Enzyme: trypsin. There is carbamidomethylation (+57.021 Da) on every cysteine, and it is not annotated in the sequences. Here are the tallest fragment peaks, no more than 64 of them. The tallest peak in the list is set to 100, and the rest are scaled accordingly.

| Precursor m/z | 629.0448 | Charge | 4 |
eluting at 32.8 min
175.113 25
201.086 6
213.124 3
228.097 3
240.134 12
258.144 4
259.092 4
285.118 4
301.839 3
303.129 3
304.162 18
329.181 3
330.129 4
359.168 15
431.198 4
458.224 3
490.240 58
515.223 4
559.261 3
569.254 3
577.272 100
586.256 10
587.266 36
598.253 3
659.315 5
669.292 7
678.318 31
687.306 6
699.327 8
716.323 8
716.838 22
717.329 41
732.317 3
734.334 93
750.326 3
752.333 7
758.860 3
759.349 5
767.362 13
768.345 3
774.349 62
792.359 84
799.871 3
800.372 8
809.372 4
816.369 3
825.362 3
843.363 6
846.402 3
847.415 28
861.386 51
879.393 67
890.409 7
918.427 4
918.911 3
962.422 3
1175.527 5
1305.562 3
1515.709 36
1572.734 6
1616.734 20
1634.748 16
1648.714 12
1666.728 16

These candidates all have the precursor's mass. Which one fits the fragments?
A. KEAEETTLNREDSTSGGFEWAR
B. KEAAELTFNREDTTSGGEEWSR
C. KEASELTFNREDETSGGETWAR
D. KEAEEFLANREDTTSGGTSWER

Answer: D
b and y ions that find a matching peak: 5 for A, 4 for B, 3 for C and 19 for D.

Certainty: confident, 99%
Ions assigned: 201.09: EA internal, 240.13: b2-H2O, 258.14: b2, 259.09: EE internal, 303.13: TSGG internal, 304.16: y2, 329.18: b3, 330.13: EAE internal, 359.17: y6-H2O++, 431.20: y8-H2O++, 458.22: b4, 490.24: y3, 515.22: NRED internal, 559.26: y4-H2O, 569.25: b5-H2O, 577.27: y4, 587.27: b5, 659.32: b11++, 678.32: y5, 716.32: b6-H2O, 716.84: b12++, 717.33: y6-H2O, 732.32: y13-H2O++, 734.33: b6, 767.36: b13++, 774.35: y7-H2O, 792.36: y7, 809.37: b14-NH3++, 825.36: y15-NH3++, 847.42: b7, 879.39: y8, 890.41: y16++, 918.43: b17++, 962.42: y9-H2O, 1515.71: b13-H2O, 1616.73: b14-H2O, 1634.75: b14, 1648.71: y15-H2O, 1666.73: y15